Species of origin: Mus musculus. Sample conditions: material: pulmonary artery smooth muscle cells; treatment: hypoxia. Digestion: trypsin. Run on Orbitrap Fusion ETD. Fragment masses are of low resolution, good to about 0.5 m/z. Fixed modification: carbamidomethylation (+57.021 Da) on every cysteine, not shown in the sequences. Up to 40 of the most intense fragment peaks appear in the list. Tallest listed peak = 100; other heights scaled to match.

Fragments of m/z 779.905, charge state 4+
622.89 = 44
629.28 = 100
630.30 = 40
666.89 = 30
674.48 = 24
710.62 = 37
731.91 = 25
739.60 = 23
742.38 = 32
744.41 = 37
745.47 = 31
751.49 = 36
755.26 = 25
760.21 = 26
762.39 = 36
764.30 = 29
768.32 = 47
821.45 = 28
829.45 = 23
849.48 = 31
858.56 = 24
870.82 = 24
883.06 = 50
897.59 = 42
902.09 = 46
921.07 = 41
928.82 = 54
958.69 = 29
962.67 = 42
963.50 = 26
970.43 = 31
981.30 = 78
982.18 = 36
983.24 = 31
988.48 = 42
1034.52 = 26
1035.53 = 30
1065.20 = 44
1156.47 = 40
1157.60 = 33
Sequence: EFLAATEPEPAPAPAPEEWLDILGNGLLR
ID confidence: 0.90
Modifications: none; Elemental formula: C143H218N34O44; Monoisotopic mass: 3115.5866 Da; Source protein: Peptidyl-prolyl cis-trans isomerase FKBP8 (Fkbp8, O35465); Protein positions: 65-93; Observed mass: 3115.591 Da; Order not shown by the fragments: E1-E7, P8-E9, P10-A11, P12-P16, E17-L20, D21-I22, G24-R29
Fragment ions: 629.28 = y6+; 981.30 = y18++; 1065.20 = y20++; 988.48 = b9+; 1156.47 = b11+; 630.30 = y6+ 13C; 762.39 = b7+; 1157.60 = b11+ 13C; 742.38 = y7+; 970.43 = y9+; 764.30 = y13++